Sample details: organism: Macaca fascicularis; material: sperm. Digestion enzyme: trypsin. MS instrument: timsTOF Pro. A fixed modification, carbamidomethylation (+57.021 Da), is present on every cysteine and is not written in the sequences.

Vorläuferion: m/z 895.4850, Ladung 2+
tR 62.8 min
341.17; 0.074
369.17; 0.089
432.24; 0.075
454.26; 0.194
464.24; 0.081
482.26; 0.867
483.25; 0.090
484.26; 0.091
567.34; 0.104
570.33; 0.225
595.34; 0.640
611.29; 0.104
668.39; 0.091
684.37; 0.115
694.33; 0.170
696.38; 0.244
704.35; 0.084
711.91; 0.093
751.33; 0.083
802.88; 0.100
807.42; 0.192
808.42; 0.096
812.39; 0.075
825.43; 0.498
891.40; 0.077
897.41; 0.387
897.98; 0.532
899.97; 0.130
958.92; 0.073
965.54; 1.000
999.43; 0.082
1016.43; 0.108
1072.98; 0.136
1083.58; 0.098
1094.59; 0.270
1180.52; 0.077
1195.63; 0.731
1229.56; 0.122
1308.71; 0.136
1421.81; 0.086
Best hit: DGPVLITEPALNPLANR
Probability: 90%
Mods: none | Mass error: -10.0 ppm | Explained intensity: 65% | Backbone bonds with an ion: 7 of 16 | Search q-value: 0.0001 | Stretches of unproven order: D1-V4, P9-L11, P13-R17
Fragment matches:
369.17,b4
454.26,a5
464.24,b5-18
482.26,b5
567.34,a6
570.33,y5
595.34,b6
668.39,a7
684.37,y6
696.38,b7
807.42,b8-18
825.43,b8
965.54,y9
1094.59,y10
1195.63,y11
1308.71,y12
1421.81,y13